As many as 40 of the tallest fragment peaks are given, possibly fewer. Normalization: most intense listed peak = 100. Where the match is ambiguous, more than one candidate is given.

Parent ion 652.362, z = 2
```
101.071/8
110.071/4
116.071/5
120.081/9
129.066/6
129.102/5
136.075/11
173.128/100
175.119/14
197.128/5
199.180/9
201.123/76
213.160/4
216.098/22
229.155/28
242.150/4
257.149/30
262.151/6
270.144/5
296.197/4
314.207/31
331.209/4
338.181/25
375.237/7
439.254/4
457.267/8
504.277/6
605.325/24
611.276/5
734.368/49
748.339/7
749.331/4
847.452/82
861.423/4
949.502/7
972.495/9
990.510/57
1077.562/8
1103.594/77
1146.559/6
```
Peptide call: TVLE(me)LETELSR
Match probability: 0.90
Next best: nothing close
Calculated monoisotopic mass: 1302.7031 Da | Intensity explained: 79% | Cleavages seen: 9 of 10 | Residues the ladder does not order: T1-V2
What each peak is:
173.128  a2
847.452  y7
1103.594  y9
201.123  b2
990.510  y8
734.368  y6
314.207  b3
257.149  internal LE(me)
229.155  internal LE(me)-CO
605.325  y5
175.119  y1
972.495  y8-H2O
457.267  b4
375.237  y3
262.151  y2
504.277  y4
296.197  b3-H2O
439.254  b4-H2O
213.160  internal VL

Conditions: Organism(s): Arabidopsis thaliana. Sample details: strain: Col-0; material: root; treatment: biotin 150 µM, 1 h; extract: streptavidin pull-down of biotinylated proteins. Digestion enzyme: trypsin. MS instrument: Q Exactive HF. Processing: isotope clusters collapsed and converted to charge 1; other peaks left as measured.